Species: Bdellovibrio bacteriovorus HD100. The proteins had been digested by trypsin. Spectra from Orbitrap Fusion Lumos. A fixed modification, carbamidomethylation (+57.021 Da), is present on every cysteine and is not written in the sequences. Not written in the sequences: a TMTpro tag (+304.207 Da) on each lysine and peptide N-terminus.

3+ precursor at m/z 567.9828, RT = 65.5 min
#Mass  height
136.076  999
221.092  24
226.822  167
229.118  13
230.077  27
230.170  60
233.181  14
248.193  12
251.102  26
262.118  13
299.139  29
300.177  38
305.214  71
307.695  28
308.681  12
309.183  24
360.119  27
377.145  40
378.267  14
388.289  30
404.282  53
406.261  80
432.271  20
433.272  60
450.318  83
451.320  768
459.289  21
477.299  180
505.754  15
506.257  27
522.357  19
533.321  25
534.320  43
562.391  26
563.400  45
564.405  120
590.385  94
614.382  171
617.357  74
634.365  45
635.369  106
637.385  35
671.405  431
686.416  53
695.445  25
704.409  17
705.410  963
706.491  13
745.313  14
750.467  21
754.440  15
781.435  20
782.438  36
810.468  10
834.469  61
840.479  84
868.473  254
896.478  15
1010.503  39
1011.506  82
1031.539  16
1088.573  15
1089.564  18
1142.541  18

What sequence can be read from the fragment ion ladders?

The precursor appears at m/z 567.9828 with charge 3+; its neutral mass is 1700.927 Da.

y ladder, read from the C-terminal end, beginning with water plus a proton (19.018):
y1 451.320: +432.302 = K(+304.21)
y2 614.382: +163.062 = Y
y3 671.405: +57.023 = G
y4 834.469: +163.064 = Y
Beyond the last y ion, up to the whole peptide (MH+): 867.46 = an unassigned stretch

For the b series, read from the N-terminus and start from a proton (1.007):
b1 406.261: +405.254 = T with the terminal +304.21
b2 477.299: +71.038 = A
b3 590.385: +113.086 = L/I
b4 705.410: +115.025 = D
b5 868.473: +163.063 = Y
b6 1031.539: +163.066 = Y
From the last b ion to the whole peptide (MH+ - H2O): 652.38 = an unassigned stretch

The sequence assigned to this spectrum is TALDYYGYK, and its computed mass is 1700.927 Da. The steps do not tell L from I, so the letters chosen there are not shown by the ladders.

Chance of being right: 99%
Peak assignments: immonium Y at 136.076, internal-YG at 221.092, internal-LD at 229.118, cleaved tag at 305.214, y(2)^2 at 307.695, a(1) at 378.267, b(1) at 406.261, y(1) at 451.320, b(2)-18 at 459.289, b(2) at 477.299, a(3) at 562.391, b(3) at 590.385, y(2) at 614.382, y(3) at 671.405, b(4) at 705.410, y(4) at 834.469, a(5) at 840.479, b(5) at 868.473, b(6) at 1031.539